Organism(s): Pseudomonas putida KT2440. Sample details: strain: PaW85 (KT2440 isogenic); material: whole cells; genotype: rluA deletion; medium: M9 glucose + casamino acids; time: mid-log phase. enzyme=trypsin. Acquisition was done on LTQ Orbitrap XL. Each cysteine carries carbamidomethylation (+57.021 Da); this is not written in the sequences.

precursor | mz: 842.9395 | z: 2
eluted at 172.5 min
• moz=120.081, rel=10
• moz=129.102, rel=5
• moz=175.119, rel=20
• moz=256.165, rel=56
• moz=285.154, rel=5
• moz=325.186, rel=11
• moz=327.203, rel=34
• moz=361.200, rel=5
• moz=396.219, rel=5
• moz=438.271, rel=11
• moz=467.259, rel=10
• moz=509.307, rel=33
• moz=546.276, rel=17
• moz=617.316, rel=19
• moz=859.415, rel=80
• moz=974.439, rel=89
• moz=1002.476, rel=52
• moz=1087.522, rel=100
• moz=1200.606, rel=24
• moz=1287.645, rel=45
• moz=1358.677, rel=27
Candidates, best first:
* AALAASLLDGGQAGQWR (prob. 99%)
PTMs: none; Chemical formula: C73H117N23O23; Precursor mass error: -2.9 ppm; Explained intensity: 80%; Bonds covered: 11 of 16; Protein: Helicase SNF2/RAD54 family (PP_2146, Q88KZ3); Protein positions: 1070-1086; Organism: Pseudomonas putida; Residues whose order the peaks leave open: A1-L3, G10-Q12, G14-Q15
Explained peaks: y1+ (175.119), b3+ (256.165), b4+ (327.203), y2+ (361.200), b6-H2O+ (467.259), y4+ (546.276), y5+ (617.316), y8+ (859.415), y9+ (974.439), y10+ (1087.522), y11+ (1200.606), y12+ (1287.645), y13+ (1358.677)